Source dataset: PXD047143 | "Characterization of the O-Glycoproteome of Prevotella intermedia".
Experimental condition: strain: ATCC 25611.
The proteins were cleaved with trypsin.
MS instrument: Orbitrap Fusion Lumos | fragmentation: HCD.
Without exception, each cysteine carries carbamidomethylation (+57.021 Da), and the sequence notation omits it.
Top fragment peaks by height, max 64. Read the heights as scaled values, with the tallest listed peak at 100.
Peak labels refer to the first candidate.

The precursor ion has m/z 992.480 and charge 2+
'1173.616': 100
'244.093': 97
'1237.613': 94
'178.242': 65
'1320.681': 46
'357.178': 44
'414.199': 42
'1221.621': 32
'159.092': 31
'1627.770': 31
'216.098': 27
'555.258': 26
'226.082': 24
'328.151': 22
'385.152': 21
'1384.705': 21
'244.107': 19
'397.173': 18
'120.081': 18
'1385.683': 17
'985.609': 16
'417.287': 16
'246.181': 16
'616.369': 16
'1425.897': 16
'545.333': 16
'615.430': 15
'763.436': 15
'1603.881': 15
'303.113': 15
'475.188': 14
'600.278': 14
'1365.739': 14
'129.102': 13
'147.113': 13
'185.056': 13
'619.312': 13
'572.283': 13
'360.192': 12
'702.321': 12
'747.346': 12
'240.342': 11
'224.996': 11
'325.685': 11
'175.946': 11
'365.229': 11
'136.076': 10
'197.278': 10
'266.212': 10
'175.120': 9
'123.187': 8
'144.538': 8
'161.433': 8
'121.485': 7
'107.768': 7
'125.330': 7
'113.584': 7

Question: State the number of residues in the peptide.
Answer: It contains 17 residues.

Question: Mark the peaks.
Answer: 1173.616 is y11-CH4SO, 244.093 is b2, 1237.613 is y11, 1320.681 is y12-CH4SO, 357.178 is b3, 414.199 is b4, 159.092 is immonium W, 1627.770 is y14, 216.098 is a2, 226.082 is b2-H2O, 328.151 is internal PET, 244.107 is internal GW, 397.173 is b4-NH3, 120.081 is immonium F, 246.181 is y2, 616.369 is y6, 545.333 is y5, 763.436 is y7, 475.188 is internal PETM(ox), 600.278 is b5, 129.102 is y1-H2O, 147.113 is y1, 619.312 is y11²⁺, 572.283 is a5, 747.346 is b6

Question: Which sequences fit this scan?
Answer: NELGWFPETM(ox)FAEGIVK [secure, 99%]

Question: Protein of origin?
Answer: dTDP-glucose 4,6-dehydratase (rfbB, A0A2D3LK01), residues 335 to 351 (shared; other genes: 1).